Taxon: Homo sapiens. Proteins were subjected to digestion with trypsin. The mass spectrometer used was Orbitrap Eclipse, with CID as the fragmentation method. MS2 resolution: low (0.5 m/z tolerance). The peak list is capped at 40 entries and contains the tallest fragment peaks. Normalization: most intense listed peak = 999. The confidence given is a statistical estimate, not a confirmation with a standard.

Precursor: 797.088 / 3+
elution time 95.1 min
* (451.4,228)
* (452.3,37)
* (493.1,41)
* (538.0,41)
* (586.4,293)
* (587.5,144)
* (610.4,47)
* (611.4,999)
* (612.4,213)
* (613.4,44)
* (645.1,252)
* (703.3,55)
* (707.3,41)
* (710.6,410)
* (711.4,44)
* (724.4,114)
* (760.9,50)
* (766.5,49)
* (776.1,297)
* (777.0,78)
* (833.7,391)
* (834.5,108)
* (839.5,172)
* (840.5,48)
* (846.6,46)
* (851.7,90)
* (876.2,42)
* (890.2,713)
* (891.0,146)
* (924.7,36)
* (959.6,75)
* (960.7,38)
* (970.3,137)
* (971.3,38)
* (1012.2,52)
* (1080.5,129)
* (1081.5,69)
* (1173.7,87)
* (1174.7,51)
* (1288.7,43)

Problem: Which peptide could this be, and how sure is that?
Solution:
1. (tmtpro)-PALPYLDVDMMDIC(cam)K(tmtpro) (prob. 0.99)

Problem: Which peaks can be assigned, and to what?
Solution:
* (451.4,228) [y1]
* (452.3,37) [y1 iso1]
* (493.1,41) [none]
* (538.0,41) [b7^2]
* (586.4,293) [b3]
* (587.5,144) [none]
* (610.4,47) [none]
* (611.4,999) [y2]
* (612.4,213) [y2 iso1]
* (613.4,44) [none]
* (645.1,252) [b9^2]
* (703.3,55) [none]
* (707.3,41) [none]
* (710.6,410) [b10^2]
* (711.4,44) [none]
* (724.4,114) [y3]
* (760.9,50) [none]
* (766.5,49) [none]
* (776.1,297) [b11^2]
* (777.0,78) [none]
* (833.7,391) [b12^2]
* (834.5,108) [none]
* (839.5,172) [y4]
* (840.5,48) [y4 iso1]
* (846.6,46) [b5]
* (851.7,90) [none]
* (876.2,42) [none]
* (890.2,713) [b13^2]
* (891.0,146) [none]
* (924.7,36) [none]
* (959.6,75) [b6]
* (960.7,38) [b6 iso1]
* (970.3,137) [b14^2]
* (971.3,38) [none]
* (1012.2,52) [none]
* (1080.5,129) [none]
* (1081.5,69) [none]
* (1173.7,87) [b8]
* (1174.7,51) [b8 iso1]
* (1288.7,43) [b9]

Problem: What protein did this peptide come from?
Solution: COP9 signalosome complex subunit 3 (COPS3, Q9UNS2), residues 157 to 171.

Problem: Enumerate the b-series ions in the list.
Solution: b3, b5, b6, b7, b8, b9, b10, b11, b12, b13 and b14.